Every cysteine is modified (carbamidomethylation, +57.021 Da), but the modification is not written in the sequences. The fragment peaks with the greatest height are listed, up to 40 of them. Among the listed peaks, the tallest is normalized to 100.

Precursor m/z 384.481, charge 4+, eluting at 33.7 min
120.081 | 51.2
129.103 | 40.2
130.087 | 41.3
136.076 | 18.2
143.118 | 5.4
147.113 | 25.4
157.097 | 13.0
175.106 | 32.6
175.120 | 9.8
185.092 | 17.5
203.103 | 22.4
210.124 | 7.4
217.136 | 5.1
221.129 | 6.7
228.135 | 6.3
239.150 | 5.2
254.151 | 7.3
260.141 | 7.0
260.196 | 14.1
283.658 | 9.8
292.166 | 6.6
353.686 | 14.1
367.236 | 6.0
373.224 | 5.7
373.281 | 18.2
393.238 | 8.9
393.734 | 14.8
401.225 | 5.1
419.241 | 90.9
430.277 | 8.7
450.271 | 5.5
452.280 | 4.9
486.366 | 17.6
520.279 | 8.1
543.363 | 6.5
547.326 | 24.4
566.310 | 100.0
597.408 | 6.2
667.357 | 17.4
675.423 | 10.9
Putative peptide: YKVEIVQKPFGVK (0.99)
Mods: none
Intensity explained: 35%
Cleavages seen: 6 of 12
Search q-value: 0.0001
Protein: Sucrase-isomaltase, intestinal (si, A0AC58HWA7)
Protein's organism: Danio rerio
Order taken from the database: Y1-K2, V3-E4, I5-Q7, F10-V12
Peak identities: 147.11 -> y1, 450.27 -> y4, 547.33 -> y5, 675.42 -> y6, 292.17 -> b2, 520.28 -> b4, 129.10 -> y1-H2O, 130.09 -> y1-NH3, 393.73 -> y7-NH3²⁺, 373.22 -> b3-H2O, 120.08 -> imm F, 136.08 -> imm Y

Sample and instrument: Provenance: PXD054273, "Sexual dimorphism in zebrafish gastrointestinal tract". The sample analysed here came from Danio rerio. Proteolysis was carried out with trypsin. Instrument = Q Exactive HF; fragmentation = HCD.